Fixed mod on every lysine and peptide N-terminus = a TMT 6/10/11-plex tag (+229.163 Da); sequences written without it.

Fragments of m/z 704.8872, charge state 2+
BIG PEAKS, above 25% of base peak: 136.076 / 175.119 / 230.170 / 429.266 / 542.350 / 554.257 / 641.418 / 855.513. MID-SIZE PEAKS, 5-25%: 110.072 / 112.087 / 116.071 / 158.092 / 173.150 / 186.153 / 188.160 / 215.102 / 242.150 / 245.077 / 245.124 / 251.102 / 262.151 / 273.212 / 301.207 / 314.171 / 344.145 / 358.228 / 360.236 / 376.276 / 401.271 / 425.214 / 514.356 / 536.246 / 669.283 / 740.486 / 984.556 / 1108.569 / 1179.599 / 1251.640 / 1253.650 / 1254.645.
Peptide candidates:
1. AGAIVVDEYSR - 99%
Modified residues: only the fixed ones
Elemental formula: C59[13C]4H102N15[15N]O20
Theoretical neutral mass: 1407.7561 Da
Explained intensity: 85%
Protein match: Glutathione reductase, cytosolic (Q43621)
Taxon: Pisum sativum
Neutral mass: 1407.760 Da
Residues the ladder does not order: none
Assigned peaks:
ion	m/z
imm(R-NH3)	112.087
imm(Y)	136.076
y1-NH3	158.092
y1	175.119
int VD	215.102
whole tag	230.170
int GAI	242.150
int DE	245.077
y2-NH3	245.124
int YS	251.102
y2	262.151
a1	273.212
b1	301.207
int VVD	314.171
int VDE	344.145
b2	358.228
a3	401.271
y3	425.214
b3	429.266
a4	514.356
y4-H2O	536.246
b4	542.350
y4	554.257
b5	641.418
y5	669.283
b6	740.486
b7	855.513
b8	984.556
y10	1108.569

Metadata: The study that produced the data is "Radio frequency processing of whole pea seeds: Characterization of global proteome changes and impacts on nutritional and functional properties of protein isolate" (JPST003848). Organism(s): Lathyrus oleraceus subsp. oleraceus. Sample details: material: seed protein isolate. Protease for the digest: trypsin. Instrument: Q Exactive (fragmentation by HCD).